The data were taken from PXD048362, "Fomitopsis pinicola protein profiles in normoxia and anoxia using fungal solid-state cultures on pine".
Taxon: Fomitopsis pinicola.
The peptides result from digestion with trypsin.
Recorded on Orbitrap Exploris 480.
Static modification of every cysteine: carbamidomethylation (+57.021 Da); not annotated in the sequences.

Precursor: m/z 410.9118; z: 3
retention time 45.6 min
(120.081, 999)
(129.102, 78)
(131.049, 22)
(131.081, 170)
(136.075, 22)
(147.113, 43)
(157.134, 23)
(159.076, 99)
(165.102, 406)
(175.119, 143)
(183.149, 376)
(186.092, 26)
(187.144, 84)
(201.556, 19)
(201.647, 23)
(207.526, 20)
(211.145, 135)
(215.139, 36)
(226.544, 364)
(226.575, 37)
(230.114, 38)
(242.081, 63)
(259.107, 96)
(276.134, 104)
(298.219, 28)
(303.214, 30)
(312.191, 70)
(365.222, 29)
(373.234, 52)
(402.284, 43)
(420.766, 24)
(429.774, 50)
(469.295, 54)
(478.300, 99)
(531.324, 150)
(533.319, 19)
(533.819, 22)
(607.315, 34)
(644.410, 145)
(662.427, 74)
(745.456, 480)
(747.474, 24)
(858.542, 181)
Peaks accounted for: y1 +R = 175.119, y2 +K = 303.214, y3 +V = 402.284, y3++ = 201.647, y4 +E = 531.324, y5 +L = 644.410, y6 +T = 745.456, y6++ = 373.234, y7 +L = 858.542, y7++ = 429.774, y8++ +P = 478.300, b2 +FQ = 276.134, y7-H2O++ = 420.766, y8-H2O++ = 469.295, y9-H2O++ = 533.319, y9-NH3++ = 533.819, b2-NH3 = 259.107, int. PL-CO = 183.149, int. LT-CO = 187.144, int. PL = 211.145, int. LT = 215.139, int. PLT = 312.191, imm. F = 120.081
ID: FQPLTLEVKR
Estimated probability: 0.99
Elemental formula: C57H95N15O15 | Bond coverage: 8 of 9 | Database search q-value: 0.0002